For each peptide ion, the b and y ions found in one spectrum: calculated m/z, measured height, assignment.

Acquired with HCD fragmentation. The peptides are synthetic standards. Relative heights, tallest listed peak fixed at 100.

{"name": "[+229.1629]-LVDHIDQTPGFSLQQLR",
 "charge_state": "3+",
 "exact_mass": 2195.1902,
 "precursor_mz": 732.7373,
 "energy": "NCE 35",
 "ms2": [[1045.579,100,"y9"],[557.350,88,"b3"],[461.763,62,"b6^2"],[347.708,53,"b4^2"],[694.409,52,"b4"],[948.526,23,"y8"],[744.436,16,"y6"],[525.793,15,"b7^2"],[922.520,14,"b6"],[1389.712,12,"y12"],[1146.627,11,"y10"],[891.505,10,"y7"],[175.119,9,"y1"],[343.254,9,"b1"],[404.250,8,"b5^2"],[442.323,8,"b2"],[523.293,8,"y9^2"],[1274.685,8,"y11"],[544.320,7,"y4"],[807.493,7,"b5"],[657.404,6,"y5"],[1050.578,5,"b7"],[416.262,3,"y3"],[576.317,3,"b8^2"],[288.203,2,"y2"],[1011.547,1,"b16^2"],[1151.626,1,"b8"],[1502.796,1,"y13"]]}

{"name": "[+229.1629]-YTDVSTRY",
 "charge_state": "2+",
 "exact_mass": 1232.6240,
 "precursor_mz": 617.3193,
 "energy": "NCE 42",
 "ms2": [[609.308,100,"b3"],[625.330,35,"y5"],[708.377,18,"b4"],[393.234,15,"b1"],[795.409,12,"b5"],[841.405,9,"y7"],[494.281,8,"b2"],[526.262,5,"y4"],[182.081,4,"y1"],[338.182,4,"y2"],[439.230,3,"y3"],[526.782,3,"b7^2"],[740.357,3,"y6"]]}

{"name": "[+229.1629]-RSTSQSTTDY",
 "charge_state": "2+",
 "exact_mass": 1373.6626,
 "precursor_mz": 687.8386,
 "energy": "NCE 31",
 "ms2": [[597.302,100,"b9^2"],[297.108,24,"y2"],[182.081,20,"y1"],[489.264,19,"b7^2"],[539.788,12,"b8^2"],[977.521,12,"b7"],[386.271,10,"b1"],[789.442,10,"b5"],[398.156,9,"y3"],[395.224,8,"b5^2"],[661.383,8,"b4"],[438.740,7,"b6^2"],[876.474,7,"b6"],[1078.569,6,"b8"]]}

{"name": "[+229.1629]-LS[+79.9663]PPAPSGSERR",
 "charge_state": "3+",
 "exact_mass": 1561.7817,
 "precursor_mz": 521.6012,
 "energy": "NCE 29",
 "ms2": [[527.275,100,"y10^2"],[394.704,17,"y7^2"],[510.253,16,"b2"],[166.114,14,"y2^2"],[175.119,7,"y1"],[775.395,5,"b5"],[478.749,4,"y9^2"],[788.401,4,"y7"],[607.305,3,"b3"],[331.220,2,"y2"],[343.254,2,"b1"],[430.223,2,"y8^2"],[691.348,2,"y6"],[694.842,2,"b11^2"],[1232.576,2,"b10"],[604.316,1,"y5"],[704.358,1,"b4"],[859.438,1,"y8"]]}

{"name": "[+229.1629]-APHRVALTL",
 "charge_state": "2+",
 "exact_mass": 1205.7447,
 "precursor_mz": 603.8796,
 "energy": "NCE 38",
 "ms2": [[906.552,100,"y8"],[301.207,95,"b1"],[538.332,56,"b8^2"],[487.809,36,"b7^2"],[346.214,32,"b4^2"],[431.266,31,"b6^2"],[233.150,21,"y2"],[417.271,19,"y4"],[395.748,11,"b5^2"],[535.319,9,"b3"],[132.102,8,"y1"],[672.440,6,"y6"],[809.499,6,"y7"],[974.610,6,"b7"],[398.260,4,"b2"],[453.780,4,"y8^2"]]}